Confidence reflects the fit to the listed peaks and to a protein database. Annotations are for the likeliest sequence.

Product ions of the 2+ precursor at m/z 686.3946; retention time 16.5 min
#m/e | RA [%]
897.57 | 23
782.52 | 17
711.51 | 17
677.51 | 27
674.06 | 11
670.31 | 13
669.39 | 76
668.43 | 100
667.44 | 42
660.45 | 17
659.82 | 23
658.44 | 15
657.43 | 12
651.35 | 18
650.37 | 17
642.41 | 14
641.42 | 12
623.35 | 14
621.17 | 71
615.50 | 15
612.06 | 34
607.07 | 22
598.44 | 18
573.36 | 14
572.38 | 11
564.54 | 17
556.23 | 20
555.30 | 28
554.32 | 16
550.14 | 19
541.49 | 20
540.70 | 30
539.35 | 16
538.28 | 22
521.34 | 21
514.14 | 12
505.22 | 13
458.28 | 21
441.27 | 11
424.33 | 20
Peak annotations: 615.50 y11++, 598.44 b6, 711.51 b7, 782.52 b8, 897.57 b9, 621.17 b12++, 572.38 y5-H2O, 677.51 parent-H2O++
Sequence: AAAKKQLADETLL, very strong
Formula: C60H106N16O20; Backbone bonds with an ion: 6 of 12; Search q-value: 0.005; Precursor neutral mass: 1370.775 Da; Residues the ladder does not order: A3-Q6, E10-L12

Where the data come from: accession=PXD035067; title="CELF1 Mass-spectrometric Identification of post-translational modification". The sample comes from Homo sapiens. Recorded for this sample: strain: MCF-10A; material: cells, GFP-CELF1 immunoprecipitate gel band; genotype: overexpression of GFP-tagged wild-type CELF1; extract: chymotrypsin digest. The digesting enzyme was chymotrypsin. MS instrument: Orbitrap Fusion Lumos | fragmentation: CID. MS2 resolution: low (0.5 m/z tolerance).